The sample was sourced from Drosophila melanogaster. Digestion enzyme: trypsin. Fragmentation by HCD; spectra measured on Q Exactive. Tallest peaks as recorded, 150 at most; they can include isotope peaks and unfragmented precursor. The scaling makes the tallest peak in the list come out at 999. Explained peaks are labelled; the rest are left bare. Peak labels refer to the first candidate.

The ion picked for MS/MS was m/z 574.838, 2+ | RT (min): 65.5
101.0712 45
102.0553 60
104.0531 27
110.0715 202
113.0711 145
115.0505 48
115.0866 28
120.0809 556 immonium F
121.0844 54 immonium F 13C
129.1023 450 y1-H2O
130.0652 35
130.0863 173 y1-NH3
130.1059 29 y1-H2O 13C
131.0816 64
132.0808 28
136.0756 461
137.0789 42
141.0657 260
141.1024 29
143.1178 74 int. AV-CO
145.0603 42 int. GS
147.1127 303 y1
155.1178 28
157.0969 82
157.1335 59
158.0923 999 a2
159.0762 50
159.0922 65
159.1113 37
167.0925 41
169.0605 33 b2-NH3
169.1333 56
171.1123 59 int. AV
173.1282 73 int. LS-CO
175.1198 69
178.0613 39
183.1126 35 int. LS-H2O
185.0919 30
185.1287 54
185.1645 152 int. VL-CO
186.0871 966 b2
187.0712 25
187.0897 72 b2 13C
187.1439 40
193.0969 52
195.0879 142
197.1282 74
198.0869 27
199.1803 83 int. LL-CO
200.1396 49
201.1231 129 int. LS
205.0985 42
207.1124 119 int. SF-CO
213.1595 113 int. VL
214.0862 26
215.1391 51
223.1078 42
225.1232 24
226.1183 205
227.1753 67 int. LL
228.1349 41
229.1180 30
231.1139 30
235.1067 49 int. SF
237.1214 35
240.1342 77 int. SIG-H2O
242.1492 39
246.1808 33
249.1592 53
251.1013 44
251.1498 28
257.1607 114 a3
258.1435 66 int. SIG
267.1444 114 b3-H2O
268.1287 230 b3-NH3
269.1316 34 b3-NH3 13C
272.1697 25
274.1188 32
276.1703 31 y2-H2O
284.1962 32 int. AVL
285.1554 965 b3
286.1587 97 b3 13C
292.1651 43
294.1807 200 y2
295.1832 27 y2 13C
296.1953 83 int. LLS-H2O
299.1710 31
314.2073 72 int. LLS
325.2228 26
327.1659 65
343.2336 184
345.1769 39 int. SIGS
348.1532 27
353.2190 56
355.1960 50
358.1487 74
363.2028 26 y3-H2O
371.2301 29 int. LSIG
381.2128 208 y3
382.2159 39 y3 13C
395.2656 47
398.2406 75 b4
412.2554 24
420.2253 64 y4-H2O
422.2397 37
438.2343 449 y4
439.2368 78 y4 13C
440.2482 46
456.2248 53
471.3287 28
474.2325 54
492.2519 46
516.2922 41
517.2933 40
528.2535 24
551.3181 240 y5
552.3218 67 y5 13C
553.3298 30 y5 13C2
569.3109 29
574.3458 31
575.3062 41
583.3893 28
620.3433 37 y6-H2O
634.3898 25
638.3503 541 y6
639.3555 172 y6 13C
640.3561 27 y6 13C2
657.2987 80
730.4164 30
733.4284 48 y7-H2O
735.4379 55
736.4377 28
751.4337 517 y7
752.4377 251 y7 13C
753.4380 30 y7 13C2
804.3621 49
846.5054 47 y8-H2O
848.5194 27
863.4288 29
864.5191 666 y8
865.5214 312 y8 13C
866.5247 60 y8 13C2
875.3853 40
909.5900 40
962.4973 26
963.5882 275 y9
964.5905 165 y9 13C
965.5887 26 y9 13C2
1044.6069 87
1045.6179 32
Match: NAVLLSIGSFK (confidence 0.99)
PTMs: none; Theoretical neutral mass: 1147.6601 Da; Matched intensity: 70%; Cleavages seen: 9 of 10; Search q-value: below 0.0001; Measured neutral mass: 1147.661 Da; Residues the ladder does not order: N1-A2